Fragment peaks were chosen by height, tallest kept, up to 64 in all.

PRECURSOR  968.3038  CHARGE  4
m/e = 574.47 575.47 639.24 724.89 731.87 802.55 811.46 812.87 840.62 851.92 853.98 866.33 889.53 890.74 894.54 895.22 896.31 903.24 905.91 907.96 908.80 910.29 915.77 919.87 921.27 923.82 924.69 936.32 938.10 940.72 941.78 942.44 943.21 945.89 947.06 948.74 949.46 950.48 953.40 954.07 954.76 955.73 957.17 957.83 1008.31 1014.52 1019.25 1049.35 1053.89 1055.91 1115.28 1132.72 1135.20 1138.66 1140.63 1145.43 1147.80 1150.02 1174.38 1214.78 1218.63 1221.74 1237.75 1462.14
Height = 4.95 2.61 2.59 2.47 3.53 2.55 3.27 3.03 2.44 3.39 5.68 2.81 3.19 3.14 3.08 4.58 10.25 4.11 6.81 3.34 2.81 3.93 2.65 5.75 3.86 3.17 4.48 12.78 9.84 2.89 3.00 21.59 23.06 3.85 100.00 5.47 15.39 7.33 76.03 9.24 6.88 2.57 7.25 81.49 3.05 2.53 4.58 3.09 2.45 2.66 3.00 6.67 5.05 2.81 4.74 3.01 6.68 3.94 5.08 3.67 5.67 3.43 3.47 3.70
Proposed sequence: unidentified

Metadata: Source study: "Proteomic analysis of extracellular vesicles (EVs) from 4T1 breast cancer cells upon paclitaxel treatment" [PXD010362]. The sample is from Mus musculus. Note that the instrument was LTQ Orbitrap Elite. Fragments were measured at unit resolution, so match them within 0.5 m/z.